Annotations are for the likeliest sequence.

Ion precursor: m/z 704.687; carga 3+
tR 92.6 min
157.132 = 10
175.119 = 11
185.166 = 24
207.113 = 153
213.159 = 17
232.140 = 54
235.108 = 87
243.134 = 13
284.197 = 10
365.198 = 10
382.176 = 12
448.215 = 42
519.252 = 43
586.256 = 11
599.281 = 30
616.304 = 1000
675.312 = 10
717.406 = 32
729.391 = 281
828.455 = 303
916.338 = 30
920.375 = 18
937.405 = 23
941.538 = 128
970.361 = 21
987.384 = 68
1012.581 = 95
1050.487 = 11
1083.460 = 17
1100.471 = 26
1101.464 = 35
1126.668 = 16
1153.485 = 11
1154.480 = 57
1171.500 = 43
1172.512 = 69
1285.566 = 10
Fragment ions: 175.119 [y1 +R], 232.140 [y2 +G], 448.215 [y4 +SE], 519.252 [y5 +A], 616.304 [y6 +P], 729.391 [y7 +L], 365.198 [y7++], 828.455 [y8 +V], 941.538 [y9 +I], 1012.581 [y10 +A], 235.108 [b2 +AY], 382.176 [b3 +F], 987.384 [b9], 1100.471 [b10 +L], 1171.500 [b11 +A], 599.281 [y6-NH3], 970.361 [b9-NH3], 1153.485 [b11-H2O], 1154.480 [b11-NH3], 207.113 [a2], 185.166 [int. IV-CO], 213.159 [int. IV], 284.197 [int. AIV]
Candidate sequences:
#1 AYFDSSMNALAIVLPASEGR | 0.99
Modified residues: none
Monoisotopic mass: 2111.0357 Da
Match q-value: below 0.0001
From protein: N-acetyltransferase domain-containing protein (SMACR_01258, A0A8S8ZUM6)
Precursor neutral mass: 2111.039 Da
Residues whose order the peaks leave open: A1-Y2, D4-A9, S17-E18

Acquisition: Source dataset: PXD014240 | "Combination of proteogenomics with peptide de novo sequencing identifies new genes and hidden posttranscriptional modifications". Organism: Sordaria macrospora. Recorded for this sample: strain: R19027 (wild type); genotype: wild type; genome: PRJNA391581; material: mycelium; time: 7 days; medium: BMM liquid medium; method: trypsin digestion, pH 8. Digestion protease: trypsin.